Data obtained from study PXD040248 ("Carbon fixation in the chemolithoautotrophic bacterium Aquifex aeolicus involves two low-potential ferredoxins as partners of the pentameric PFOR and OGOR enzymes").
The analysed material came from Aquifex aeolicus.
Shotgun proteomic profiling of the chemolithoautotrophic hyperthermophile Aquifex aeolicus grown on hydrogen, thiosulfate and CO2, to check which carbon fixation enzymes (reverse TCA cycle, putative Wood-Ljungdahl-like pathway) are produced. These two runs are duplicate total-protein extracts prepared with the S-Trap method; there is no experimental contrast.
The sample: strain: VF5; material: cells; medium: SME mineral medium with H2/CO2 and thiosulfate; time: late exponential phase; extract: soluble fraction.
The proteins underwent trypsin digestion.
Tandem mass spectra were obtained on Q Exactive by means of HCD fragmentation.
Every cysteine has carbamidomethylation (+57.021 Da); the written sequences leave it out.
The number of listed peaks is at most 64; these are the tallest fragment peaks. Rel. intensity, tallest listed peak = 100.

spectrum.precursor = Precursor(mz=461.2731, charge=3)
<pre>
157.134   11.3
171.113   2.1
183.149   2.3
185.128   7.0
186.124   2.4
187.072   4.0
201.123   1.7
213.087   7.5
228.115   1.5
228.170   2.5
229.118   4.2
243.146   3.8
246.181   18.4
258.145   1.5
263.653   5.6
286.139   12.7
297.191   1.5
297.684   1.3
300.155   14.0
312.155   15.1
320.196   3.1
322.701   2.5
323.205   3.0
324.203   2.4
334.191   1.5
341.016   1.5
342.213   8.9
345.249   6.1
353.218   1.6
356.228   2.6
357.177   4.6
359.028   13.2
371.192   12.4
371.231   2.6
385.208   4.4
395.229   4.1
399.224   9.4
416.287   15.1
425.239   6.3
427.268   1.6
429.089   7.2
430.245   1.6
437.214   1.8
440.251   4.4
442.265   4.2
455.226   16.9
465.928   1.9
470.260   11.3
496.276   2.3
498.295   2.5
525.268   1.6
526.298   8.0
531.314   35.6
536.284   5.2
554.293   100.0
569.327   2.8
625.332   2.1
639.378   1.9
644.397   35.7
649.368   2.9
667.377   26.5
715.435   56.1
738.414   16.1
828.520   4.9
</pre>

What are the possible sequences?
GGKPDVLALDAVVK, probability 99%

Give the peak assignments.
157.134 [internal LA-CO], 171.113 [internal AV], 185.128 [internal LA], 186.124 [internal GK], 187.072 [internal DA], 201.123 [internal LD-CO], 213.087 [internal PD], 228.115 [b5++], 228.170 [y2-H2O], 229.118 [internal LD], 243.146 [b3], 246.181 [y2], 286.139 [internal DAV], 300.155 [internal ALD], 312.155 [internal PDV], 322.701 [y6++], 334.191 [b7++], 345.249 [y3], 371.192 [internal ALDA], 385.208 [internal DAVV], 399.224 [internal DVLA], 416.287 [y4], 425.239 [internal PDVL], 437.214 [b5-H2O], 440.251 [internal KPDV], 442.265 [y13+++], 455.226 [b5], 496.276 [internal PDVLA], 526.298 [a6], 531.314 [y5], 536.284 [b6-H2O], 554.293 [b6], 639.378 [a7], 644.397 [y6], 649.368 [b7-H2O], 667.377 [b7], 715.435 [y7], 738.414 [b8], 828.520 [y8]